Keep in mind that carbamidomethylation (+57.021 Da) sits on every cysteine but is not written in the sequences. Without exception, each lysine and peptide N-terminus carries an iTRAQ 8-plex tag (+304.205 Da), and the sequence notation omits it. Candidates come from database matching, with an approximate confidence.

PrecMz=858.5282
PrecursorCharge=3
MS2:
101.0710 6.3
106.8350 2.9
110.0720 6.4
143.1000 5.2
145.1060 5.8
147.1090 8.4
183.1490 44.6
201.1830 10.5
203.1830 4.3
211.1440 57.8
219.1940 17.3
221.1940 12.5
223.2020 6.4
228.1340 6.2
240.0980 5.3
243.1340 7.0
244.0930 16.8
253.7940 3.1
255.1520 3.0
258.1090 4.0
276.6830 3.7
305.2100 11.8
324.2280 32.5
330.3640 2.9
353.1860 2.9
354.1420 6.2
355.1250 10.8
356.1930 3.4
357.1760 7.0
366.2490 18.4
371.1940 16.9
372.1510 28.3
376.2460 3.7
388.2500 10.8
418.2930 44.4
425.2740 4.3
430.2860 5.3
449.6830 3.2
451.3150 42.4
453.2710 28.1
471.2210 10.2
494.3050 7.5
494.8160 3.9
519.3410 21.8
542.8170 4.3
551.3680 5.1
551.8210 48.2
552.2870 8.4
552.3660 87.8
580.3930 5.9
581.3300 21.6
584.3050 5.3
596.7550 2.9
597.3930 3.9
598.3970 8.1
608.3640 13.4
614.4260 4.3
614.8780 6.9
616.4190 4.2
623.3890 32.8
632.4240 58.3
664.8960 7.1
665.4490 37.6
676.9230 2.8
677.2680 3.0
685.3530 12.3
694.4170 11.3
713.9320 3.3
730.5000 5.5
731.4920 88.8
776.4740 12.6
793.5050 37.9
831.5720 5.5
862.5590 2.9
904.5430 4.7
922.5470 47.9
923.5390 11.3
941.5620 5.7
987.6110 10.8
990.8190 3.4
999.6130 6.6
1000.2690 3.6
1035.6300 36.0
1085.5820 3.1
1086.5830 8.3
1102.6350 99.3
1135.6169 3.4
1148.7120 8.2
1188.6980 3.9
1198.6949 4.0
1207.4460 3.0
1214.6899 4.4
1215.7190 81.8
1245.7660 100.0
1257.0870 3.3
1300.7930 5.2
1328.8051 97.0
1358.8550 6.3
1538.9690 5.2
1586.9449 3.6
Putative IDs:
* ITLVQQDLLPILEQITK (0.99)
Modifications: only the fixed ones | Formula: C104[13C]14H205N27[15N]2O33 | Matched intensity: 76% | Backbone bonds with an ion: 15 of 16 | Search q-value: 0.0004 | Neutral mass: 2572.563 Da
Annotated peaks: 451.3150 y1, 552.3660 y2, 276.6830 y2++, 665.4490 y3, 793.5050 y4, 922.5470 y5, 1035.6300 y6, 1148.7120 y7, 1245.7660 y8, 623.3890 y8++, 1358.8550 y9, 1586.9449 y11, 418.2930 b1, 519.3410 b2, 632.4240 b3, 731.4920 b4, 987.6110 b6, 1102.6350 b7, 1215.7190 b8, 1328.8051 b9, 776.4740 y4-NH3, 388.2500 y4-H2O++, 904.5430 y5-H2O, 614.8780 y8-NH3++, 1198.6949 b8-NH3, 183.1490 LP-CO internal, 211.1440 LP internal, 228.1340 VQ internal, 240.0980 EQ-H2O internal, 243.1340 LE internal, 244.0930 QD internal, 258.1090 EQ internal, 324.2280 LLP internal, 356.1930 VQQ internal, 357.1760 QDL internal, 372.1510 QQD internal, 453.2710 PILE internal, 471.2210 VQQD internal, 581.3300 PILEQ internal, 101.0710 Imm-Q, 305.2100 intact tag

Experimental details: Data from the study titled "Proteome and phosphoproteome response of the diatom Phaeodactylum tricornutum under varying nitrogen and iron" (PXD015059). Sample source (organism): Phaeodactylum tricornutum. Recorded for this sample: material: cells. Proteolytic enzyme: trypsin. The mass spectrometer used for acquisition was LTQ Orbitrap Velos.